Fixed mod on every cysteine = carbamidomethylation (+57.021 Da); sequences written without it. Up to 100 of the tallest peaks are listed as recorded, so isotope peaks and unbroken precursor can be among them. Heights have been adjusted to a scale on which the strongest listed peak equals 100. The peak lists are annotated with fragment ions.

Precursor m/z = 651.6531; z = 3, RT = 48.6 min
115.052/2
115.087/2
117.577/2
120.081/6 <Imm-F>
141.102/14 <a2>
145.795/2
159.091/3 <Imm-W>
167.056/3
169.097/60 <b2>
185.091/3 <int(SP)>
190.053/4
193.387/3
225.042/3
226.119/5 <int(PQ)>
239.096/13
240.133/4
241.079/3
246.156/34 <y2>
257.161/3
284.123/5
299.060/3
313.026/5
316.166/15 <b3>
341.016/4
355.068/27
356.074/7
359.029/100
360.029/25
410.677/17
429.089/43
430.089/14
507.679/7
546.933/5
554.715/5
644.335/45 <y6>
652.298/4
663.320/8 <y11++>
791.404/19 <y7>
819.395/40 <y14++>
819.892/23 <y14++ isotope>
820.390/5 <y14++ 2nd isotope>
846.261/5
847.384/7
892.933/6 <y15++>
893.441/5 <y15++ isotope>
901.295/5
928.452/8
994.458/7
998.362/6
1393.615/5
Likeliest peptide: PAFPQSPNWHFPVSDAR - 90%
Chemical formula: C91H125N25O24; Error: +2.3 ppm; Matched intensity: 45%; Bond coverage: 6 of 16; Protein: Homeobox protein MOX-1 (MEOX1, P50221)

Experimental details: The biological material was derived from Homo sapiens. Tandem mass spectra were obtained by HCD.